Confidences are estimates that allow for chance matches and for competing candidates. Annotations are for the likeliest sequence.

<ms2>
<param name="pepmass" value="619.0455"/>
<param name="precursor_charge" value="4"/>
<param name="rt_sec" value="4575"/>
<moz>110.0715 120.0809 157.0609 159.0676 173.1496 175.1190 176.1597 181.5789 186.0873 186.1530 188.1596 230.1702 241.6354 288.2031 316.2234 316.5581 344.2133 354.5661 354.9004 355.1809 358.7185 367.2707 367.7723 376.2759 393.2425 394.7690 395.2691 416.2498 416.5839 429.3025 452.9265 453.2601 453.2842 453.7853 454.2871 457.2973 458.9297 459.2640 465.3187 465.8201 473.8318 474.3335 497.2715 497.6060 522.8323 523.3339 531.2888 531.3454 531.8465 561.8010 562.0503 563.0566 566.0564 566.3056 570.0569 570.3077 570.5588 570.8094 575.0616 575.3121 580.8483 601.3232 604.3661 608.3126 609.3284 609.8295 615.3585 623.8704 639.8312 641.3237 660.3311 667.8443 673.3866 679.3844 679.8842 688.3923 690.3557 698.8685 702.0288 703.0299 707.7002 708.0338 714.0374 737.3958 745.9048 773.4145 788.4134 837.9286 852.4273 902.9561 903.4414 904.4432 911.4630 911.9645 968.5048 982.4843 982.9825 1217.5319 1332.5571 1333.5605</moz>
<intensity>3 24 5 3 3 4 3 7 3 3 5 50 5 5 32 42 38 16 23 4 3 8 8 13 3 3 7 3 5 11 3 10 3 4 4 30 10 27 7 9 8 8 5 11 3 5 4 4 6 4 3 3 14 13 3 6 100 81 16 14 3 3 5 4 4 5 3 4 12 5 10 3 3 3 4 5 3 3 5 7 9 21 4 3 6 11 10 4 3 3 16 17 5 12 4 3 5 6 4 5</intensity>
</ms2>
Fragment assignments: 230.1702 is intact tag | 344.2133 is b1 | 316.2234 is y4+++ | 457.2973 is b2 | 120.0809 is imm. F | 904.4432 is b6-H3PO4 isotope | 354.5661 is y5+++ | 903.4414 is b6-H3PO4 | 376.2759 is y1 | 429.3025 is a2 | 788.4134 is b5-H3PO4 | 474.3335 is y4++ isotope | 367.2707 is y2++ | 473.8318 is y4++ | 465.3187 is y4-NH3++ | 531.8465 is y5++ isotope | 604.3661 is b3 | 531.3454 is y5++ | 522.8323 is y5-NH3++ | 673.3866 is b4-H3PO4
Top hit: (tmt)-NLFS(ph)DDES(ph)DDGRK(tmt)K(tmt)
Confidence: 0.99
Elemental formula: C90[13C]12H166N23[15N]3O40P2 | Theoretical neutral mass: 2472.1544 Da | Precursor error: -0.6 ppm | Explained intensity: 31% | Backbone bonds with an ion: 7 of 13 | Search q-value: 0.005 | Protein: Replication factor C subunit 1 (PF3D7_0219600, O96271) | Residues: 7-20 | Protein's organism: Plasmodium falciparum

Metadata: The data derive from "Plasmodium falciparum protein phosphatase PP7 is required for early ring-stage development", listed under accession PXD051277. This sample is of Plasmodium falciparum 3D7 origin. Conditions of this sample: strain: 3D7 DiCre PP7-HA:loxP; material: schizonts (saponin-lysed parasite pellet); medium: RPMI 1640 with Albumax II in human erythrocytes; extract: SMOAC phosphopeptide enrichment, basic reversed-phase fractionation; tmt channels: vehicle (DMSO) vs rapamycin-induced PP7 disruption, 5 each; fraction: fraction 4. Digestion: trypsin. The instrument was Orbitrap Eclipse, and the fragmentation method was HCD.